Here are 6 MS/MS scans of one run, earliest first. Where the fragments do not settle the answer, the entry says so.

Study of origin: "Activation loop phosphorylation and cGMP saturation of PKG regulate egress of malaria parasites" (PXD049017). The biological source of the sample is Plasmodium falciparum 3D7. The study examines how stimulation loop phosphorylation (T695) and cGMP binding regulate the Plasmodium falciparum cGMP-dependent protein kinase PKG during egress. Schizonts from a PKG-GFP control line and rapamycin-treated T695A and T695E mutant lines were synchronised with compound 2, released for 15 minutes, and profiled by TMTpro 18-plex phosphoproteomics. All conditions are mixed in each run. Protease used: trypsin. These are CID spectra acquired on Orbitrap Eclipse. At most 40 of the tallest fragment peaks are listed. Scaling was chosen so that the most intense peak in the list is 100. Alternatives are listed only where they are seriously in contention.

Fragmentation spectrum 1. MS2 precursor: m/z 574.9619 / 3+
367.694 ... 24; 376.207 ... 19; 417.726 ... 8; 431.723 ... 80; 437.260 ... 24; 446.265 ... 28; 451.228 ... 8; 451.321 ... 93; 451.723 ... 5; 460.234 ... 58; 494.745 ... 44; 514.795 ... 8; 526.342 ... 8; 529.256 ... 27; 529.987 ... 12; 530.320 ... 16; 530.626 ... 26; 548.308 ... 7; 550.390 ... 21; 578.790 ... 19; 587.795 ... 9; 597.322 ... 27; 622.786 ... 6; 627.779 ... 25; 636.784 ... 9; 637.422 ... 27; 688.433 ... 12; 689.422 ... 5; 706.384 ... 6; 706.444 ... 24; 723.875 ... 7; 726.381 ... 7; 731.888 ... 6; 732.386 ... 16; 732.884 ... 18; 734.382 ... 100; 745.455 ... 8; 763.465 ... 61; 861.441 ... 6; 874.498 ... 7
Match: (+304.21)-YEHQGS(+79.97)SVK(+304.21)
Posterior probability: 0.98
Mods: a TMTpro tag on the N-terminus, phosphorylation on S6 and a TMTpro tag on K9
Calculated monoisotopic mass: 1721.8635 Da
Precursor mass error: +0.2 ppm
From protein: Ubiquitin carboxyl-terminal hydrolase 1, putative (PF3D7_0104300, Q8I296)
Annotation: 451.321: y1, 550.390: y2, 637.422: y3, 861.441: y5, 597.322: b2, 734.382: b3, 367.694: b3++, 431.723: b4++, 460.234: b5++, 636.784: b8++, 706.444: y4-H3PO4, 763.465: y5-H3PO4, 446.265: y6-H3PO4++, 514.795: y7-H3PO4++, 451.228: b5-H2O++, 451.723: b5-NH3++, 494.745: b6-H3PO4++, 587.795: b8-H3PO4++, 627.779: b8-H2O++, 706.384: a3

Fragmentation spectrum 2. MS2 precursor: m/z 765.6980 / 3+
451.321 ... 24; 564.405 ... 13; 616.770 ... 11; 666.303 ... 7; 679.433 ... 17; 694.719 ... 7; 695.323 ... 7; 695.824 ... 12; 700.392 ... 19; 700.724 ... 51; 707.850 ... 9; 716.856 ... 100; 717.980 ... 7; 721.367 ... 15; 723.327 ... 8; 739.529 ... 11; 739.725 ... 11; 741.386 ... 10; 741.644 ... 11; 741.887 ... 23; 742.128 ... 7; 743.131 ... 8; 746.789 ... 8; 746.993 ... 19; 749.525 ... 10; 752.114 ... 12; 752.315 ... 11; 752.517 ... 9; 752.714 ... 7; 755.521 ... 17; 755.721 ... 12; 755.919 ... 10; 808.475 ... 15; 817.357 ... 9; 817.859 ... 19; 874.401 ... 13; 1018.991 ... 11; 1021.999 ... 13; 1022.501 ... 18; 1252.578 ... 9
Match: (+304.21)-NANS(+79.97)SFESEHEDLK(+304.21)
Posterior probability: 0.40
Not ruled out: (+304.21)-NANSS(+79.97)FESEHEDLK(+304.21) (0.25); (+304.21)-NANSSFES(+79.97)EHEDLK(+304.21) (0.25)
From protein: Calcium-dependent protein kinase 7 (PF3D7_1123100, Q8IID2)
Annotation (first sequence): 451.321: y1, 564.405: y2, 679.433: y3, 808.475: y4, 1252.578: b9-H3PO4, 695.323: b10-H3PO4++, 817.357: b12-H3PO4++, 695.824: b10-H3PO4++ isotope

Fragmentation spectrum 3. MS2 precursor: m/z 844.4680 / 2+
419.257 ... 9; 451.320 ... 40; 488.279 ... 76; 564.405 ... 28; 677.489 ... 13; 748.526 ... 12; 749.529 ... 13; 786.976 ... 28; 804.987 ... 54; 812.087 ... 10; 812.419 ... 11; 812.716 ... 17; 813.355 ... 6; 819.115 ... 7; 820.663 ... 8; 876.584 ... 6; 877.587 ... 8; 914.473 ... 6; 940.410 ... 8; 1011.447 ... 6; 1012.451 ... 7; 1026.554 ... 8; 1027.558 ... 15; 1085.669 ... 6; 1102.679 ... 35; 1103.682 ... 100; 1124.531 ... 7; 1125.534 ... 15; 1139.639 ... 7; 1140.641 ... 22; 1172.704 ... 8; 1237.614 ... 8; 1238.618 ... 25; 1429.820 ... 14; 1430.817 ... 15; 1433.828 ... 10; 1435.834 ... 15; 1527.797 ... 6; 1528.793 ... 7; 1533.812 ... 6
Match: (+304.21)-NS(+79.97)PEQAIIK(+304.21)
Posterior probability: 0.99
Mods: a TMTpro tag on the N-terminus, phosphorylation on S2 and a TMTpro tag on K9
Calculated monoisotopic mass: 1686.9203 Da
Precursor mass error: +0.7 ppm
From protein: Macro domain-containing protein (PF3D7_0717100, C0H4N1)
Annotation: 451.320: y1, 564.405: y2, 677.489: y3, 748.526: y4, 876.584: y5, 1102.679: y7, 419.257: b1, 940.410: b5, 1011.447: b6, 1124.531: b7, 1237.614: b8, 488.279: b2-H3PO4, 1026.554: b7-H3PO4, 1139.639: b8-H3PO4, 1012.451: b6 isotope

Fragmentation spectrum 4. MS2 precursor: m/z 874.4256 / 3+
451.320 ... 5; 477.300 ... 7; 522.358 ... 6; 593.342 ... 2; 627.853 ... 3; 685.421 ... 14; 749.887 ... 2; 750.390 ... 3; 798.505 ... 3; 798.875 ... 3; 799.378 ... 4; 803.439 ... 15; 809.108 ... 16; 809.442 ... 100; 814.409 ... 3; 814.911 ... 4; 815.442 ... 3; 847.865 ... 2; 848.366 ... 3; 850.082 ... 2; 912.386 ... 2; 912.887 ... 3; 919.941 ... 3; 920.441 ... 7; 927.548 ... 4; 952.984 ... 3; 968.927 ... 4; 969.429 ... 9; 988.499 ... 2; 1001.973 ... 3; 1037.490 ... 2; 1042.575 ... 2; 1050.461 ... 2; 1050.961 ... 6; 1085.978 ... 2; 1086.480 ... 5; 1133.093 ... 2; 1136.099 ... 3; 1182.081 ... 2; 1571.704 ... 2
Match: (+304.21)-K(+304.21)TDYS(+79.97)S(+79.97)EDEIYAK(+304.21)
Posterior probability: 0.85
Not ruled out: (+304.21)-K(+304.21)TDY(+79.97)S(+79.97)SEDEIYAK(+304.21) (0.05); (+304.21)-K(+304.21)TDY(+79.97)SS(+79.97)EDEIYAK(+304.21) (0.05)
Mods: a TMTpro tag on the N-terminus, a TMTpro tag on K1, phosphorylation on S5, phosphorylation on S6 and a TMTpro tag on K13
Calculated monoisotopic mass: 2620.2532 Da
Precursor mass error: +0.7 ppm
From protein: Uncharacterized protein (PF3D7_0704300, A0A143ZVW7)
Annotation (first sequence): 451.320: y1, 522.358: y2, 685.421: y3, 798.505: y4, 927.548: y5, 1042.575: y6, 477.300: b3++, 847.865: b8++, 912.386: b9++, 968.927: b10++, 1050.461: b11++, 1085.978: b12++, 593.342: b5-H3PO4++, 798.875: b8-H3PO4++, 919.941: b10-H3PO4++, 799.378: b8-H3PO4++ isotope, 848.366: b8++ isotope, 912.887: b9++ isotope, 920.441: b10-H3PO4++ isotope

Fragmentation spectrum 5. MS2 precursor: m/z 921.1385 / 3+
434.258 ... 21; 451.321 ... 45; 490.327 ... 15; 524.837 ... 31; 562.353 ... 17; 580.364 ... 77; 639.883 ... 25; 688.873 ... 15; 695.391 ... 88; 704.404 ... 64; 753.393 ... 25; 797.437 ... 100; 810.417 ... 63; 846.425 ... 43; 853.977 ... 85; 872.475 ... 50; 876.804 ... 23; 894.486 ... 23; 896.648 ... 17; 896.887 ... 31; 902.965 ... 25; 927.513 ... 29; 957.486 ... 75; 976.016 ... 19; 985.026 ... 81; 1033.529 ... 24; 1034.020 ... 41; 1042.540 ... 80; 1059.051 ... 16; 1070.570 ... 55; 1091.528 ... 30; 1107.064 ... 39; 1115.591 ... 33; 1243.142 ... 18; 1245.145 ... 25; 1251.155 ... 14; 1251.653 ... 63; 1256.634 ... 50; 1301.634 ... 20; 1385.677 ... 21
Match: (+304.21)-ELK(+304.21)S(+79.97)TEEGELFDDEK(+304.21)
Posterior probability: 0.95
Mods: a TMTpro tag on the N-terminus, a TMTpro tag on K3, phosphorylation on S4 and a TMTpro tag on K15
Calculated monoisotopic mass: 2760.3928 Da
Precursor mass error: +0.3 ppm
From protein: Protein PFC0760c (PFC0760c, O77384)
Annotation: 451.321: y1, 580.364: y2, 695.391: y3, 810.417: y4, 957.486: y5, 1070.570: y6, 1256.634: y8, 1385.677: y9, 434.258: b1, 490.327: b3++, 688.873: b6++, 753.393: b7++, 846.425: b9++, 902.965: b10++, 1034.020: b12++, 1091.528: b13++, 562.353: y2-H2O, 1059.051: y13-H3PO4++, 1115.591: y14-H3PO4++, 524.837: b4-H3PO4++, 639.883: b6-H3PO4++, 704.404: b7-H3PO4++, 797.437: b9-H3PO4++, 853.977: b10-H3PO4++, 927.513: b11-H3PO4++, 985.026: b12-H3PO4++, 1042.540: b13-H3PO4++, 1107.064: b14-H3PO4++

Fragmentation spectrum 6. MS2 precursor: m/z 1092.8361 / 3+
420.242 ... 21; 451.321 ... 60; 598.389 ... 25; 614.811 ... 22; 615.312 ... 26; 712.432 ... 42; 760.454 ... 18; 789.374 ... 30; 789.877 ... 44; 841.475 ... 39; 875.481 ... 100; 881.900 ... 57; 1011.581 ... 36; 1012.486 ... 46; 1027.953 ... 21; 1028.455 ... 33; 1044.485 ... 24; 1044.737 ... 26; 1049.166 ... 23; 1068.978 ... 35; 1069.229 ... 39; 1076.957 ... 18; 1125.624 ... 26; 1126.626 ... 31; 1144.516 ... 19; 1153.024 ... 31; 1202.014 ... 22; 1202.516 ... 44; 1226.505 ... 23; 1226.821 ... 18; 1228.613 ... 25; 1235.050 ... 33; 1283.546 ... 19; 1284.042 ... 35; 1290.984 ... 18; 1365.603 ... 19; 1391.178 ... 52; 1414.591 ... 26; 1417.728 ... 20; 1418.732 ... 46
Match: (+304.21)-DNLLDTHDSFDS(+79.97)DYENGLENFK(+304.21)
Posterior probability: 0.80
Not ruled out: (+304.21)-DNLLDTHDSFDSDY(+79.97)ENGLENFK(+304.21) (0.10); (+304.21)-DNLLDTHDS(+79.97)FDSDYENGLENFK(+304.21) (0.05)
From protein: Rab GTPase activator, putative (PF3D7_1467900, Q8IKF8)
Annotation (first sequence): 451.321: y1, 598.389: y2, 712.432: y3, 841.475: y4, 1011.581: y6, 1125.624: y7, 1417.728: y9, 420.242: b1, 760.454: b4, 875.481: b5, 1228.613: b8, 614.811: b8++, 789.374: b11++, 615.312: b8++ isotope, 789.877: b11++ isotope, 1126.626: y7 isotope